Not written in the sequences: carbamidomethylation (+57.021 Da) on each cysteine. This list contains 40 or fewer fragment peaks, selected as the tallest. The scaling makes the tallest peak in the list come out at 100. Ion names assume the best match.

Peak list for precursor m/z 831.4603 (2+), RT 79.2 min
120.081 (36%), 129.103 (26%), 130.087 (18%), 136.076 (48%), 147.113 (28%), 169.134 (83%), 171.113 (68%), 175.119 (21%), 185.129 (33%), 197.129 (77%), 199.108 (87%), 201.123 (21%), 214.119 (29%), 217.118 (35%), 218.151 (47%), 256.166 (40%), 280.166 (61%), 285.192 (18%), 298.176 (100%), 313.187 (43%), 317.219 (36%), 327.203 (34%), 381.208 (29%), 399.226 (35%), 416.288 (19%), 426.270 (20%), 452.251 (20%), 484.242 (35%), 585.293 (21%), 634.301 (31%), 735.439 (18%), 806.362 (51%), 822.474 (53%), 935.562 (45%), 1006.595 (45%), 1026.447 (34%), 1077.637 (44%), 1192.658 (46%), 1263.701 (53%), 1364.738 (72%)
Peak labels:
| m/z | ion |
|---|---|
| 147.11 | y1 +K |
| 218.15 | y2 +A |
| 317.22 | y3 +V |
| 416.29 | y4 +V |
| 735.44 | y7 +TAF |
| 822.47 | y8 +S |
| 935.56 | y9 +L |
| 1006.60 | y10 +A |
| 1077.64 | y11 +A |
| 1192.66 | y12 +D |
| 1263.70 | y13 +A |
| 1364.74 | y14 +T |
| 199.11 | b2 +TP |
| 298.18 | b3 +V |
| 399.23 | b4 +T |
| 585.29 | b6 +AD |
| 129.10 | y1-H2O |
| 130.09 | y1-NH3 |
| 201.12 | y2-NH3 |
| 280.17 | b3-H2O |
| 452.25 | b5-H2O |
| 171.11 | a2 |
| 169.13 | int PV-CO |
| 185.13 | int AL |
| 197.13 | int PV |
| 256.17 | int AAL |
| 484.24 | int PVTAD |
| 120.08 | imm. F |
Potential peptides:
1) TPVTADAALSTAFVVAK - 99%
Theoretical neutral mass: 1660.9036 Da; Measured neutral mass: 1660.906 Da

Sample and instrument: The analysed material came from Microbacterium sp. Recorded for this sample: strain: HG3. Proteins were digested with trypsin. Acquired on Q Exactive HF.